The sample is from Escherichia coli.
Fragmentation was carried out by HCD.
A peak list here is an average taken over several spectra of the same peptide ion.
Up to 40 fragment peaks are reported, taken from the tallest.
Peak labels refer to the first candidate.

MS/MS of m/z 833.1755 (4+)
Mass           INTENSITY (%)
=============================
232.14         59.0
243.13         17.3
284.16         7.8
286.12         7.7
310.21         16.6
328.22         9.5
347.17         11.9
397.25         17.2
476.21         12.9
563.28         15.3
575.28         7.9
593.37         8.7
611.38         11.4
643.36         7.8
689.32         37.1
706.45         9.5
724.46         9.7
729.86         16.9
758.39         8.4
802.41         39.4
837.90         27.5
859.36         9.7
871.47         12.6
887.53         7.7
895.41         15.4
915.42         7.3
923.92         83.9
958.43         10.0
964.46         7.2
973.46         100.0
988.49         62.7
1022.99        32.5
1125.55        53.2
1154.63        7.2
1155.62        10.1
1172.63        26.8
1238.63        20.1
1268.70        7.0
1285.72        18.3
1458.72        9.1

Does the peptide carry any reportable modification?
No, there is none to report.

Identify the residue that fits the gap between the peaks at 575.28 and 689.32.
Spacing 114.04 -> asparagine (N), residue mass 114.04.

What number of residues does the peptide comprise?
It contains 30 residues.

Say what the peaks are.
- y2, 232.14
- y3, 347.17
- y4, 476.21
- y5, 575.28
- y6, 689.32
- y7, 802.41
- y8, 988.49
- y9, 1125.55
- y9++, 563.28
- y10, 1238.63
- y12, 1458.72
- y12++, 729.86
- y14++, 837.90
- y15++, 895.41
- y16++, 923.92
- y17++, 973.46
- y18++, 1022.99
- b3, 328.22
- b6, 611.38
- b7, 724.46
- b8, 887.53
- b11, 1172.63
- b12, 1285.72
- y16-NH3++, 915.42
- y17-H2O++, 964.46
- b3-H2O, 310.21
- b4-H2O, 397.25
- b6-H2O, 593.37
- b7-H2O, 706.45
- b11-H2O, 1154.63
- b11-NH3, 1155.62
- b12-NH3, 1268.70
- internal-SPV, 284.16
- internal-NGN, 286.12

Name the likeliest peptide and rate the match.
LLTSPVLYNGNLVVGDSEGYLHWINVEDGR (0.99)

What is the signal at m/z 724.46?
m/z 724.46 represents b7, namely the first 7 residues (LLTSPVL), charge 1+.

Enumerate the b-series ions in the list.
b3, b6, b7, b8, b11 and b12.